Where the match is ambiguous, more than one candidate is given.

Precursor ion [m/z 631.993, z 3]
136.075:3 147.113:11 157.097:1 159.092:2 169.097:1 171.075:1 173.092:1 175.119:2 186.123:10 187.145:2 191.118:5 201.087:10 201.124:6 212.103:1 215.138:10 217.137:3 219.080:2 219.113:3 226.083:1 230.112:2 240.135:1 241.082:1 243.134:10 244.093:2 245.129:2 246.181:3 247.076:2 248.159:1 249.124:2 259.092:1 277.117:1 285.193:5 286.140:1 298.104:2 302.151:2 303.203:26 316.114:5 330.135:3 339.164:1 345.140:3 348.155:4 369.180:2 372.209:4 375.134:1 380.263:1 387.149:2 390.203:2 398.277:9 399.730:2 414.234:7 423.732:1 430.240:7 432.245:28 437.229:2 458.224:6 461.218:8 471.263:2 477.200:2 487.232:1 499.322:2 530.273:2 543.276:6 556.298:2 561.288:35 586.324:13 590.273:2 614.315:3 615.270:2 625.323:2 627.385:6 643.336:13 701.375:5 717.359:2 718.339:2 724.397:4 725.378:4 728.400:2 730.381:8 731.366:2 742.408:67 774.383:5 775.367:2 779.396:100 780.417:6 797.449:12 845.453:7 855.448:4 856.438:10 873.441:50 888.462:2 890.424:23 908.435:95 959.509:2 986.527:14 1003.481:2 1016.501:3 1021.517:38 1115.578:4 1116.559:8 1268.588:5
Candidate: VGKLTQDMLEFAEEGVK, firm
PTMs: none
Elemental formula: C83H136N20O28S
Calculated mass: 1892.9554 Da
Cleavages seen: 14 of 16
Protein match: Xylosidase/arabinosidase (SMACR_06817, A0A8S8ZLJ4)
Taxon: Sordaria macrospora
Precursor neutral mass: 1892.957 Da
Residues the ladder does not order: V1-G2, F11-A12
Ions assigned:
y1	147.113
y2	246.181
y3	303.203
y4	432.245
y5	561.288
y7	779.396
y7(2+)	390.203
y8	908.435
y9	1021.517
b2	157.097
b3	285.193
b4	398.277
b5	499.322
b6	627.385
b7	742.408
b8	873.441
b8(2+)	437.229
b9	986.527
b10	1115.578
y4-H2O	414.234
y5-H2O	543.276
y6-H2O	614.315
y8-H2O	890.424
b4-H2O	380.263
b7-H2O	724.397
b7-NH3	725.378
b8-H2O	855.448
a8	845.453
internal AE-CO	173.092
internal GK	186.123
internal LT-CO	187.145
internal FA-CO	191.118
internal AE	201.087
internal TQ-H2O	212.103
internal LT	215.138
internal DM-CO	219.080
internal FA	219.113
internal TQ	230.112
internal EE-H2O	241.082
internal LE	243.134
internal QD	244.093
internal DM	247.076
internal EF-CO	249.124
internal EE	259.092
internal EF	277.117
internal EGV	286.140
internal EEG-H2O	298.104
internal EEG	316.114
internal TQD	345.140
internal EFA	348.155
internal QDM	375.134
internal AEEG	387.149
internal LTQD	458.224
internal EFAE	477.200

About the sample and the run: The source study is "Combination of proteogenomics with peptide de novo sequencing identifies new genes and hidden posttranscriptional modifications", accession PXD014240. Species of origin: Sordaria macrospora. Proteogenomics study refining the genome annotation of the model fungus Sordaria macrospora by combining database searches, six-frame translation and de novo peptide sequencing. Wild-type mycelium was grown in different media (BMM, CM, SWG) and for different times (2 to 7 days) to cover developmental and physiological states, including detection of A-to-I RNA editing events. Proteolysis: trypsin.